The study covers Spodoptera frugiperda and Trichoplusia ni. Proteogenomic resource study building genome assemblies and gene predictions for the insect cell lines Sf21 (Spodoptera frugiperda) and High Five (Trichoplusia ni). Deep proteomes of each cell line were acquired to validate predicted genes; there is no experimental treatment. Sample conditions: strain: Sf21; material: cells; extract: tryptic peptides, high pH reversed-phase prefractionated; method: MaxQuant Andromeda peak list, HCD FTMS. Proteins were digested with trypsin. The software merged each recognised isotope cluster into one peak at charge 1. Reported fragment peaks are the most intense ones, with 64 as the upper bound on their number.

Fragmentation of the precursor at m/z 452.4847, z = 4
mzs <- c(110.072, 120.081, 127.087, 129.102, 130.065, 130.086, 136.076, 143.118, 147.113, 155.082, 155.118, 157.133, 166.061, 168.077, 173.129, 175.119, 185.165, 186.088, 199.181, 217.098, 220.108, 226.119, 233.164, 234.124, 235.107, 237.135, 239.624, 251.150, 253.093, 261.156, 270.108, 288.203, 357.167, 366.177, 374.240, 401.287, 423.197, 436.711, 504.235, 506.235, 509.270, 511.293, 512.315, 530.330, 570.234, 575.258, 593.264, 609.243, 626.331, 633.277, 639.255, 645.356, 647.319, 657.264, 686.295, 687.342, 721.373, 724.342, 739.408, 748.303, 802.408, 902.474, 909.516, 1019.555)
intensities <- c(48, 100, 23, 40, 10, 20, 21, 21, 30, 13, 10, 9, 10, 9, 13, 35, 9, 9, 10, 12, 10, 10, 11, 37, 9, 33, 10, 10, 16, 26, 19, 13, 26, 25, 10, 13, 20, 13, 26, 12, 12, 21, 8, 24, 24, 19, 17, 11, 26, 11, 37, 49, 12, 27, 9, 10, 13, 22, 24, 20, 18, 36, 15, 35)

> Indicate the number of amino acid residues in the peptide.
16 residues long.

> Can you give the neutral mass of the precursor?
Using (m/z − 1.00728) × 4, the mass is 1805.910 Da.

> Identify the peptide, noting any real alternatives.
VHGEM[Oxidation]SIQGLIDHLNK
Probability: 99%

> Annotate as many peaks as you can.
ion	m/z
y1	147.113
y2	261.156
y3	374.240
y4	511.293
y5	626.331
y6	739.408
y8	909.516
b2	237.135
b4	423.197
b5	570.234
b6	657.264
y1-H2O	129.102
y1-NH3	130.086
y9-H2O	1019.555
b5-CH4SO	506.235
b6-CH4SO	593.264
b6-H2O	639.255
int(IDH)	366.177
imm(H)	110.072

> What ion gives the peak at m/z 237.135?
m/z 237.135, ion b2, the first 2 residues (VH), charge 1+.

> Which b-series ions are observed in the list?
b2, b4, b5 and b6.

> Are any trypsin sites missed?
Zero missed sites.